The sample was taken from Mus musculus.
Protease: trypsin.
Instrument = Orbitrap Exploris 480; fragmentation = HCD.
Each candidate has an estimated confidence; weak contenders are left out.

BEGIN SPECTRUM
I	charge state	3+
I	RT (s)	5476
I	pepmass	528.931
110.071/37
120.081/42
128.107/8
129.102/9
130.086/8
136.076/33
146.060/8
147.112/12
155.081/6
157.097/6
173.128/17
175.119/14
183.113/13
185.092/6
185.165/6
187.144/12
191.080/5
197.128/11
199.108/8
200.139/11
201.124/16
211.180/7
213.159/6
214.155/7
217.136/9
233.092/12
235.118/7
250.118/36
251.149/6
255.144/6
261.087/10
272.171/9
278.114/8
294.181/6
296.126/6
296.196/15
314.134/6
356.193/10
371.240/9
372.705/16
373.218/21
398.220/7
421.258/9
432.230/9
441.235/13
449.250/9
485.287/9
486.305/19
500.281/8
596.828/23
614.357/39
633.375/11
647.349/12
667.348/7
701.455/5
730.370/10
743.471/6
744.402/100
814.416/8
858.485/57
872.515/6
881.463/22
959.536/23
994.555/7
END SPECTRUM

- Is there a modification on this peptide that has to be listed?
  No.

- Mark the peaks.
  175.12 [y1+], 272.17 [y2+], 371.24 [y3+], 500.28 [y4+], 647.35 [y5+], 744.40 [y6+], 372.71 [y6++], 881.46 [y7+], 441.24 [y7++], 994.56 [y8+], 596.83 [y10++], 398.22 [y10+++], 278.11 [b2+], 255.14 [y2-NH3+], 432.23 [y7-H2O++], 261.09 [b2-NH3+], 250.12 [a2+], 197.13 [internal VP], 199.11 [internal PT], 235.12 [internal HP], 251.15 [internal LH], 296.13 [internal DPT-H2O], 314.13 [internal DPT], 449.25 [internal PTLH], 110.07 [imm. H], 120.08 [imm. F], 136.08 [imm. Y]

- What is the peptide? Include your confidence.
  1) NYDPTLHPFEVPR 99%